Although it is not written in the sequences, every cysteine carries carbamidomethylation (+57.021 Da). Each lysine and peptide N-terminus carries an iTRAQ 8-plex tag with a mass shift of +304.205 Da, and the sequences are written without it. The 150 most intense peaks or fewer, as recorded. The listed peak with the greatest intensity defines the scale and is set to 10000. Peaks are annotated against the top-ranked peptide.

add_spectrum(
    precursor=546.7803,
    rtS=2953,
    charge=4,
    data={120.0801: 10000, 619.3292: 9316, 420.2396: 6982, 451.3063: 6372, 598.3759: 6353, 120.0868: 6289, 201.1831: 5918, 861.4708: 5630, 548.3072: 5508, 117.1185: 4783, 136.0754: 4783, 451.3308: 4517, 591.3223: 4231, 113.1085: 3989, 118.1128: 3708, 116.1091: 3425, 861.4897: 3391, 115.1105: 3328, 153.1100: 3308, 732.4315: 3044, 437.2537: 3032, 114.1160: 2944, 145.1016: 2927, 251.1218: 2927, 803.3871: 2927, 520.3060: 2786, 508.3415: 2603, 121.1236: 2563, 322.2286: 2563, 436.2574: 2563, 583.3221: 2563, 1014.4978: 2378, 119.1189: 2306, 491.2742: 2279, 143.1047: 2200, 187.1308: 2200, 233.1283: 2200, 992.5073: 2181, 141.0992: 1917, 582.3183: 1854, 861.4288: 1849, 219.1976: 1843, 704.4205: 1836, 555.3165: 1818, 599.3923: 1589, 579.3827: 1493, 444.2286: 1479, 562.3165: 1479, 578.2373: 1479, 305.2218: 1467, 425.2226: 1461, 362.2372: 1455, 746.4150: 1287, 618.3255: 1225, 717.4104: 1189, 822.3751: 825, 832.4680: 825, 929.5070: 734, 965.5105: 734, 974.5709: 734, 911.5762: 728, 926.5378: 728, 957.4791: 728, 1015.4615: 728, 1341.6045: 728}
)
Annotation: reporter at 113.1085, reporter at 114.1160, reporter at 115.1105, reporter at 116.1091, reporter at 117.1185, reporter at 118.1128, reporter at 119.1189, b1 at 420.2396, a2 at 520.3060, y2 at 598.3759, b3 at 619.3292, a4 at 704.4205, b4 at 732.4315, b5 at 861.4708, b6 at 992.5073, b9 at 1341.6045
Sequence: DQALEMFSDNMFK [98%]
Elemental formula: C82[13C]14H150N22[15N]2O29S2
Calculated monoisotopic mass: 2183.0852 Da
Precursor mass error: +3.1 ppm
Intensity explained: 34%
Protein's organism: Arachis hypogaea

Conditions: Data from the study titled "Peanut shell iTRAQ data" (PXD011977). The sample was sourced from Arachis hypogaea. The sample: run type: fraction series; material: shell; extract: high-pH reversed-phase peptide fraction; itraq channels: mixed treatment conditions. Enzyme: trypsin. Instrument of acquisition: TripleTOF 5600.